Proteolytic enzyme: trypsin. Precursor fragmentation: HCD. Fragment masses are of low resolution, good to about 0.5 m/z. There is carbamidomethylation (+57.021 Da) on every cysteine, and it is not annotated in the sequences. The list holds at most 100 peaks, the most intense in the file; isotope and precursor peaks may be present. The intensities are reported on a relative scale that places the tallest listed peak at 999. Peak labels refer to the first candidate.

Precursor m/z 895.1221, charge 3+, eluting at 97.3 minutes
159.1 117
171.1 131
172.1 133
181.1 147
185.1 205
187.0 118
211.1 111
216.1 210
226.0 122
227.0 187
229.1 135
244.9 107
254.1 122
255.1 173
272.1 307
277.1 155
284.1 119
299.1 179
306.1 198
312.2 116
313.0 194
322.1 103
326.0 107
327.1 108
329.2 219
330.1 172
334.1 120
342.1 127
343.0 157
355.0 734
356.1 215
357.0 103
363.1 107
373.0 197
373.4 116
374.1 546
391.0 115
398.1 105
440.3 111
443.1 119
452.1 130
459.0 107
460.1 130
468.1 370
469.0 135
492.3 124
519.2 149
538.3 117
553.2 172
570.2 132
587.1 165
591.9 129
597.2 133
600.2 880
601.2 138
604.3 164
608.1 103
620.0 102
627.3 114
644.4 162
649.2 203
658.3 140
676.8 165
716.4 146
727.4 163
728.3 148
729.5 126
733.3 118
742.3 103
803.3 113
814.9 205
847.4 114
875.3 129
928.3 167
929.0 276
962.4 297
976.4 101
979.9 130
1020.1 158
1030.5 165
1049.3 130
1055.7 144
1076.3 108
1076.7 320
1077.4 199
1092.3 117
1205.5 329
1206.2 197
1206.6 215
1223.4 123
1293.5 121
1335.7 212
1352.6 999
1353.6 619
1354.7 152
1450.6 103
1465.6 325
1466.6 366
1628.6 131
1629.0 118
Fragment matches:
* 374.1 = y4
* 600.2 = y6
* 728.3 = y7
* 875.3 = y8
* 962.4 = y9
* 1076.7 = y10
* 1205.5 = y11
* 1352.6 = y12
* 676.8 = y12++
* 1465.6 = y13
* 814.9 = y14++
* 928.3 = y16++
* 272.1 = b3
* 373.0 = b4
* 587.1 = b6
* 644.4 = b7
* 355.0 = b4-H2O
* 468.1 = b5-H2O
* 570.2 = b6-NH3
* 733.3 = y13++ or y20+++
* 469.0 = b5-H2O iso1
* 601.2 = y6 iso1
* 1353.6 = y12 iso1
* 1466.6 = y13 iso1
Best candidate: [Carbamyl]-GGNTLTGLALNYIFENSFKPEAGAR (0.85)
PTMs: carbamylation on the N-terminus | Molecular formula: C119H183N33O38 | Monoisotopic mass: 2682.3402 Da | Precursor mass error: +1.6 ppm | Cleavages seen: 15 of 24 | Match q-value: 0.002 | Order not fixed by the main ion series: G1-N3, L5-T6, L8-A9, L10-N11, P20-E21, A22-R25